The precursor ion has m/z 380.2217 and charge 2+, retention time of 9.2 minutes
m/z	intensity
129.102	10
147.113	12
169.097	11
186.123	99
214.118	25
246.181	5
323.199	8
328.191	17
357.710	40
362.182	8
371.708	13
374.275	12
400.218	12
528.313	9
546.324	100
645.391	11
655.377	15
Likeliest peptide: NVGDKVK
How sure: near certain
Mods: none
Calculated mass: 758.4287 Da
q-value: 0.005
Precursor neutral mass: 758.429 Da
Order taken from the database: G3-D4
Ions assigned: 129.102 y(1)-H2O | 147.113 y(1) | 186.123 a(2) | 214.118 b(2) | 246.181 y(2) | 323.199 y(6) 2+ | 371.708 precursor-NH3 2+ | 374.275 y(3) | 400.218 internal-VGDK | 528.313 y(5)-H2O | 546.324 y(5) | 645.391 y(6)

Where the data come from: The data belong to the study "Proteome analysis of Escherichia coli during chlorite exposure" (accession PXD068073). Species: Escherichia coli. The protein sample was treated with trypsin for digestion. The peptides were measured on Orbitrap Astral.